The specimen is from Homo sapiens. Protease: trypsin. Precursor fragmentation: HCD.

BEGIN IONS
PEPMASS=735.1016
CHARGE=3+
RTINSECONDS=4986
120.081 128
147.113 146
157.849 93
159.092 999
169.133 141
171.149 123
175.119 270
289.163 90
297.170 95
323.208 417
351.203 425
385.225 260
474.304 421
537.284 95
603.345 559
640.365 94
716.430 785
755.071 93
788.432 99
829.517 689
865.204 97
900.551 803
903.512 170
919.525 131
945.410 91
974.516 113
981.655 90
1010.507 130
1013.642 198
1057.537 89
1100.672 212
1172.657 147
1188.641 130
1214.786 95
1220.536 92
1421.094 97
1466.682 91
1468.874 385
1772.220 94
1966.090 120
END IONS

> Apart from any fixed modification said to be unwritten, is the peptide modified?
None.

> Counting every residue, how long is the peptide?
Residue count: 21.

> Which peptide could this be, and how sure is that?
* VVWPGPVPASLSLALLESVLR, 0.99

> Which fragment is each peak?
{"159.092": "imm(W)", "171.149": "a2", "175.119": "y1", "351.203": "internal PGPV", "385.225": "b3", "474.304": "y4", "603.345": "y5", "716.430": "y6", "829.517": "y7", "900.551": "y8", "903.512": "b9", "1013.642": "y9", "1100.672": "y10", "1172.657": "b12-H2O", "1468.874": "y14"}

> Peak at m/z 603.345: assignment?
The peak at m/z 603.345 is the ion y5, which here means the last 5 residues (ESVLR), charge 1+.

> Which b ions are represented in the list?
b3 and b9.